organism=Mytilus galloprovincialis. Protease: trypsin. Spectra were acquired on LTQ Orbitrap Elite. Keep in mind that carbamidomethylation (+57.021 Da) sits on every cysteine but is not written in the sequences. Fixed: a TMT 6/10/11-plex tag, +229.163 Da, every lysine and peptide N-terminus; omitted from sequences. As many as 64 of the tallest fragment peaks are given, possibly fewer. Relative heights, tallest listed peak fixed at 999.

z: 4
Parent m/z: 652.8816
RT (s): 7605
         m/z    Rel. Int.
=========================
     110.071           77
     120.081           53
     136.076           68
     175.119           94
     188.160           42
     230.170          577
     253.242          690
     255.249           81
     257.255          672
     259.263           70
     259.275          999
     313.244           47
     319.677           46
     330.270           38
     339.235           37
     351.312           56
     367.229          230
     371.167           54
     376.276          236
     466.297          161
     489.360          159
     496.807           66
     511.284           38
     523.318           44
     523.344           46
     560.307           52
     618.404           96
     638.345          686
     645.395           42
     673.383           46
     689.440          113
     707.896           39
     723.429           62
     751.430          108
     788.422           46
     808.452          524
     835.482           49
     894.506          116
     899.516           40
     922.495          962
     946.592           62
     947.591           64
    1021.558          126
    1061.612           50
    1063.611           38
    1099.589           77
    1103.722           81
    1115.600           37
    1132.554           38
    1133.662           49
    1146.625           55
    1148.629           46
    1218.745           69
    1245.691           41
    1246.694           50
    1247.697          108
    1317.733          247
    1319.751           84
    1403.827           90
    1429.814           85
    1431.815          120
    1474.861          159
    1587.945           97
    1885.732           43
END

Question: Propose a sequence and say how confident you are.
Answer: HVGDLGNVLANADGKAEIK
Probability: 0.99

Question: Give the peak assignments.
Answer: 376.276 (y1); 489.360 (y2); 618.404 (y3); 689.440 (y4); 1103.722 (y6); 1218.745 (y7); 645.395 (y8^2+); 1403.827 (y9); 1474.861 (y10); 1587.945 (y11); 367.229 (b1); 466.297 (b2); 523.318 (b3); 638.345 (b4); 319.677 (b4^2+); 751.430 (b5); 808.452 (b6); 922.495 (b7); 1021.558 (b8); 511.284 (b8^2+); 339.235 (a1); 110.071 (imm(H)); 230.170 (whole tag)

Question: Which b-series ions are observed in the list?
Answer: b1, b2, b3, b4, b5, b6, b7 and b8.

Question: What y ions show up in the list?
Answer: y1, y2, y3, y4, y6, y7, y8, y9, y10 and y11.

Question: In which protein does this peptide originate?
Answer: superoxide dismutase (MGAL_10B067307, A0A8B6HN15), residues 105 to 123.

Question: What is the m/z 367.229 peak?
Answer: Assignment for m/z 367.229: b1, i.e. the first residue (H), charge 1+.